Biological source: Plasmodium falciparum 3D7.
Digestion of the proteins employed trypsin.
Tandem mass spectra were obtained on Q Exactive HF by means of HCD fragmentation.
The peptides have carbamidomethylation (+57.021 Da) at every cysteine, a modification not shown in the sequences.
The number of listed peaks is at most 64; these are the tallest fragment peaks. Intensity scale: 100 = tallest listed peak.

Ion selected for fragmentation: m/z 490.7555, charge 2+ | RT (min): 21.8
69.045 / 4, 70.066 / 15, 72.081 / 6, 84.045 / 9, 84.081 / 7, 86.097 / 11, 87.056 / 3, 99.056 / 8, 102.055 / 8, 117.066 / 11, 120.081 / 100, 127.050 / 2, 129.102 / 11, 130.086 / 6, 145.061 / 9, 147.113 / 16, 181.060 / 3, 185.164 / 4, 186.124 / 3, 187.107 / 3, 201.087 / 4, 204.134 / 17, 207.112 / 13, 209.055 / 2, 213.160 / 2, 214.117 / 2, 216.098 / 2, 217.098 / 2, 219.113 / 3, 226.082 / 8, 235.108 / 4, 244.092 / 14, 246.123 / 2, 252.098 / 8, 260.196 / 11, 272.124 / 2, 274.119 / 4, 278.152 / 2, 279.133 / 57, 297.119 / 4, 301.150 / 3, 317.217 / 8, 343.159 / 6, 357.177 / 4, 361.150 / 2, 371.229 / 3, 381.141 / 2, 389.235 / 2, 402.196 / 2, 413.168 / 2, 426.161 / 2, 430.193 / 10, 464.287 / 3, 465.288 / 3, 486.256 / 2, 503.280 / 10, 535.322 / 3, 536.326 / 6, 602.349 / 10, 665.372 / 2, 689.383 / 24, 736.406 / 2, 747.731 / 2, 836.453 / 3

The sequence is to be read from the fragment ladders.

The precursor m/z of 490.7555 at charge 2+ translates to a neutral mass of 979.496 Da.

y ions, from the C-terminus, starting at water plus a proton (19.018):
y1 147.113: +128.095 = K
y2 260.196: +113.083 = L/I
y3 389.235: +129.039 = E
y4 503.280: +114.045 = N
y5 602.349: +99.069 = V
y6 689.383: +87.034 = S
y7 836.453: +147.070 = F
From the final y ion to the whole peptide (MH+): 144.05 = a gap that fits G + S (order open)

These steps get as far as <gap 144.05>FSVNELK, leaving the gaps open. Read L as L or I.

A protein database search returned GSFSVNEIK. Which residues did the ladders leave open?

Gap 144.05 -> GS (144.053)
Whole peptide: calculated 979.497 Da, measured 979.496.

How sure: secure
Marked peaks: 147.113 (y1 +K), 260.196 (y2 +I), 389.235 (y3 +E), 503.280 (y4 +N), 602.349 (y5 +V), 689.383 (y6 +S), 836.453 (y7 +F), 145.061 (b2 +GS), 129.102 (y1-H2O), 130.086 (y1-NH3), 371.229 (y3-H2O), 486.256 (y4-NH3), 127.050 (b2-H2O), 274.119 (b3-H2O), 361.150 (b4-H2O), 117.066 (a2), 186.124 (internal-VN-CO), 187.107 (internal-SV), 207.112 (internal-SF-CO), 214.117 (internal-VN), 216.098 (internal-NE-CO), 217.098 (internal-SF-H2O), 226.082 (internal-NE-H2O), 235.108 (internal-SF), 244.092 (internal-NE), 301.150 (internal-SVN), 343.159 (internal-VNE), 357.177 (internal-NEI), 430.193 (internal-SVNE), 72.081 (V immonium), 84.045 (E-H2O immonium), 84.081 (K-NH3 immonium), 86.097 (L/I immonium), 87.056 (N immonium), 102.055 (E immonium), 120.081 (F immonium)